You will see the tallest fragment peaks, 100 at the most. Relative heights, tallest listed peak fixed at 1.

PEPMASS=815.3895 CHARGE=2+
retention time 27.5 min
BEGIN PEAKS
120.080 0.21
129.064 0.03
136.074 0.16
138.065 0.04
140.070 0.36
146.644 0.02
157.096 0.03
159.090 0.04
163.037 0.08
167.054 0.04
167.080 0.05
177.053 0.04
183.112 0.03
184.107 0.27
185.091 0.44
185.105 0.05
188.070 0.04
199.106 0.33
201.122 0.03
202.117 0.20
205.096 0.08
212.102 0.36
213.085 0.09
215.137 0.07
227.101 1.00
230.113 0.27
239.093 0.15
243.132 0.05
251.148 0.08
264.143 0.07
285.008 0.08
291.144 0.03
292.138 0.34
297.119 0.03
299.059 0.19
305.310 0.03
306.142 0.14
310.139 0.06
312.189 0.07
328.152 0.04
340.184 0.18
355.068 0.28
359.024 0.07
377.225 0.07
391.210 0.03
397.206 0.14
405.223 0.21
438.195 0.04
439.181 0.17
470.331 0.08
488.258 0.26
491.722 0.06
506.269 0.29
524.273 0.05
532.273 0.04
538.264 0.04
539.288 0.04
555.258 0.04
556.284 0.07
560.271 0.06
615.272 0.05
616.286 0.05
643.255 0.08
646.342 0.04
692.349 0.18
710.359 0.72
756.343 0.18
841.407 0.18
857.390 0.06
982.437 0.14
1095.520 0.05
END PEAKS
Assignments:
205.096: y1
306.142: y2
556.284: y4
710.359: y6
841.407: y7
230.113: b2
692.349: y6-18
212.102: b2-18
213.085: b2-17
310.139: b3-17
438.195: b4-18
439.181: b4-17
202.117: a2
292.138: int PGH
340.184: int PEI
397.206: int PEIG
405.223: int PGHL
506.269: int PGHLT
560.271: int PEIGY
136.074: imm(Y)
159.090: imm(W)
Putative IDs:
* QTPEIGYMPGHLTW (90%)
PTMs: none | Formula: C75H108N18O21S | Calculated mass: 1628.7657 Da | Precursor error: -0.8 ppm | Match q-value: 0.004 | Cleavage: one end was not made by the enzyme | Residues whose order the peaks leave open: Q1-T2, P3-Y7, P9-G10, H11-L12

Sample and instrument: Proteins were digested with trypsin. Fragmentation by HCD.